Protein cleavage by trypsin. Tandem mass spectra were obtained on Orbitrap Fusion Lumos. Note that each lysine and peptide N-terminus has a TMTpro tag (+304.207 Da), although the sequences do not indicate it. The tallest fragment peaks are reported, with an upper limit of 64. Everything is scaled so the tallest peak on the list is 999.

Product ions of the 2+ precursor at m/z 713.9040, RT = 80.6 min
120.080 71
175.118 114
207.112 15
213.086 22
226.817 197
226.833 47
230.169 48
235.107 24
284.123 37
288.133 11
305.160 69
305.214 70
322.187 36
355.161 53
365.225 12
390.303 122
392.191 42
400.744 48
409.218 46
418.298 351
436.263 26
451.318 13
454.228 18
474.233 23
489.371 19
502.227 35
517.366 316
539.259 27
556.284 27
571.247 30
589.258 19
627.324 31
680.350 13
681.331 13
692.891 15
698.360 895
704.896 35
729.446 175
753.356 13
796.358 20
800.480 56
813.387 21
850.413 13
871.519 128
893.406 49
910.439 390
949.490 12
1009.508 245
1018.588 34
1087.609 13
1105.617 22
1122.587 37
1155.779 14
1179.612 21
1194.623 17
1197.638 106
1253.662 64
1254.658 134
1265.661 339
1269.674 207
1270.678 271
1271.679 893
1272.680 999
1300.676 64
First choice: IVPDAAFSFR (prob. 50%); or LVPDAAFSFR (prob. 50%)
The sequence fits with Ile and with Leu.
Labelled peaks, assuming the first: 120.080 is F immonium, 175.118 is y1, 207.112 is FS-CO internal, 213.086 is PD internal, 235.107 is FS internal, 284.123 is PDA internal, 305.160 is y2-NH3, 305.214 is tag ion, 322.187 is y2, 355.161 is PDAA internal, 390.303 is a1, 392.191 is y3-NH3, 409.218 is y3, 418.298 is b1, 489.371 is a2, 502.227 is PDAAF internal, 517.366 is b2, 539.259 is y4-NH3, 556.284 is y4, 589.258 is PDAAFS internal, 627.324 is y5, 680.350 is y6-H2O, 681.331 is y6-NH3, 698.360 is y6, 704.896 is precursor-H2O 2+, 729.446 is b4, 796.358 is y7-NH3, 800.480 is b5, 813.387 is y7, 871.519 is b6, 893.406 is y8-NH3, 910.439 is y8, 1009.508 is y9, 1018.588 is b7, 1087.609 is b8-H2O, 1105.617 is b8